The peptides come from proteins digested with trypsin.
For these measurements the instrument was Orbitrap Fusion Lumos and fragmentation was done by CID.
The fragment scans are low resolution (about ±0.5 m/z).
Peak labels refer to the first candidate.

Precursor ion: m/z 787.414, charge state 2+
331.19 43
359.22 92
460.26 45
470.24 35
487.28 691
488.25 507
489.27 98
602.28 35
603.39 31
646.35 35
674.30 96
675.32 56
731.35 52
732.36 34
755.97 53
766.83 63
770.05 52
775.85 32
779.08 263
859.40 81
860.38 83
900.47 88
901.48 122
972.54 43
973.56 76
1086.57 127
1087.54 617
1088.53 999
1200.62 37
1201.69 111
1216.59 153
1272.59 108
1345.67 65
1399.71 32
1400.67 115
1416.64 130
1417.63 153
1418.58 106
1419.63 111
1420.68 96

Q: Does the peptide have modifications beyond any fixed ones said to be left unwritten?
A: Yes, specifically a TMT 6/10/11-plex tag on the N-terminus.

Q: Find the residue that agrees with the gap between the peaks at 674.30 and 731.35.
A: A gap of 57.05 fits glycine (G), residue mass 57.02.

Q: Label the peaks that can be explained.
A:
487.28  y4+
602.28  y5+
900.47  y8+
1086.57  y9+
359.22  b1+
674.30  b3+
731.35  b4+
859.40  b5+
972.54  b6+
1087.54  b7+
1200.62  b8+
1399.71  b10+
331.19  a1+
460.26  a2+
646.35  a3+
675.32  b3+ iso1

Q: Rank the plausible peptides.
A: (+229.16)-EEWGQLDLAQR, very high

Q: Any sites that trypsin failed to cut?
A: Missed sites: 0.

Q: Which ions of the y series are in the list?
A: y4, y5, y8 and y9.

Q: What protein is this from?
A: Zinc finger protein 805 (ZNF805, Q5CZA5), residues 25 to 35 (shared; other genes: 1).

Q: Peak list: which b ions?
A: b1, b3, b4, b5, b6, b7, b8 and b10.